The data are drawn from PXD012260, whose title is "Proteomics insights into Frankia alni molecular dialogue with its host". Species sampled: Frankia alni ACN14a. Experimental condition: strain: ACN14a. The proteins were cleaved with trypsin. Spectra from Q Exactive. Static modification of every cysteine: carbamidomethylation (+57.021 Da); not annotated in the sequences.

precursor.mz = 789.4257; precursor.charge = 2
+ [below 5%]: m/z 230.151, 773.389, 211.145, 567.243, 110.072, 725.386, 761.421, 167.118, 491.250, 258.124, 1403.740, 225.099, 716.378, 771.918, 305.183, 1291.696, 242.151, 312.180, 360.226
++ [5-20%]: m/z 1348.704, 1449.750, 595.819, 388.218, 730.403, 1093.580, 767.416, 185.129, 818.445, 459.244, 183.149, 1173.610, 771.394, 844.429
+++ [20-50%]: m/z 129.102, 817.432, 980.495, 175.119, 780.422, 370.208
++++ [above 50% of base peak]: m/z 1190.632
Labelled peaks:
* 110.072 = Imm-H
* 175.119 = y1
* 183.149 = internal-PL-CO
* 211.145 = internal-PL
* 230.151 = b2
* 312.180 = y2
* 360.226 = a4
* 370.208 = b4-H2O
* 388.218 = b4
* 459.244 = y3
* 595.819 = y10^2+
* 716.378 = y13-H2O^2+
* 725.386 = y13^2+
* 730.403 = y6
* 761.421 = b7
* 780.422 = p-H2O^2+
* 817.432 = y7
* 980.495 = y8
* 1093.580 = y9
* 1173.610 = y10-NH3
* 1190.632 = y10
* 1348.704 = y12
* 1403.740 = b13
* 1449.750 = y13
Ranking:
  KTGTPLYSGTIFHR: 0.99
Molecular formula: C72H112N20O20
Calculated mass: 1576.8362 Da
Precursor error: +0.4 ppm
Backbone bonds with an ion: 10 of 13
From protein: Peptidyl-prolyl cis-trans isomerase (fkpA, Q0RB00)
Position in protein: 51-64
Neutral mass: 1576.837 Da